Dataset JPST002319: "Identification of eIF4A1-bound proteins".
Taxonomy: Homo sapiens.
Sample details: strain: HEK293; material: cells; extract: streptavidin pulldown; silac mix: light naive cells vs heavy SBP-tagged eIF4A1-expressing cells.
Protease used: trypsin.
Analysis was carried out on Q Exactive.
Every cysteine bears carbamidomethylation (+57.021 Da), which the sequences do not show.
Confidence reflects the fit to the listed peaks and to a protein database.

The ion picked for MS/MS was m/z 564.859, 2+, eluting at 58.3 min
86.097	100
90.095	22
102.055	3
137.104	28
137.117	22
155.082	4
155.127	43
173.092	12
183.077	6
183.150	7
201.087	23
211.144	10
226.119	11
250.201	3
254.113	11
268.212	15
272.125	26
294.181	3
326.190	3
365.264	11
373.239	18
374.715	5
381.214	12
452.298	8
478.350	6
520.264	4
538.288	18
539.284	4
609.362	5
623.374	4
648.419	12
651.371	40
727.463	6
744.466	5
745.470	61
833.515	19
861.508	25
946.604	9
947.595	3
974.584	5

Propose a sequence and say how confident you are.
R[Label:13C(6)15N(4)]LEEIPLIK[Label:13C(6)15N(2)] 99%

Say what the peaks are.
86.097 = imm. L/I, 102.055 = imm. E, 137.117 = y1-H2O, 155.127 = y1, 183.150 = int(IP-CO), 211.144 = int(IP), 250.201 = y2-H2O, 268.212 = y2, 326.190 = b5(2+), 374.715 = b6(2+), 478.350 = y4, 538.288 = b4, 623.374 = a5, 651.371 = b5, 833.515 = a7, 861.508 = b7, 946.604 = a8, 974.584 = b8

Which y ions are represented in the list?
y1, y2 and y4.